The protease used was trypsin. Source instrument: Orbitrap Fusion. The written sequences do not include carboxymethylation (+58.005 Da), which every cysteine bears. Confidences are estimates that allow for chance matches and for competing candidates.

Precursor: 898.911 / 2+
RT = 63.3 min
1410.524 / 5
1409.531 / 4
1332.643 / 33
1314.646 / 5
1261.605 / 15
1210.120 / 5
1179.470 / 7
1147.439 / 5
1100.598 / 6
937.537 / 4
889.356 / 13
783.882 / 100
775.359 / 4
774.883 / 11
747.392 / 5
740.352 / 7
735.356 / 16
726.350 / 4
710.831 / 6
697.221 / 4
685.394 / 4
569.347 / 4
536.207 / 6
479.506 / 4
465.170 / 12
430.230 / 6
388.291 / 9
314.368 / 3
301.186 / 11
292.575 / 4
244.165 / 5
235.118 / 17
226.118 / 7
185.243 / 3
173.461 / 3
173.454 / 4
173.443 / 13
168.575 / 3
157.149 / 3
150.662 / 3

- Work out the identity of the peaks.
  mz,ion
235.118,int. PH
388.291,y3
465.170,b4
536.207,b5
697.221,b6
726.350,y12-H2O++
735.356,y12++
774.883,y13-H2O++
775.359,y13-NH3++
783.882,y13++
937.537,y8
1100.598,y9
1147.439,b10
1261.605,y10
1314.646,y11-H2O
1332.643,y11
1409.531,b12
1410.524,b12 13C

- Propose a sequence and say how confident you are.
  DDPHACYSTVFDKLK
Certainty: 0.99

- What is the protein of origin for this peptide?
  Albumin (ALB, P02769, Bos taurus), residues 387 to 401.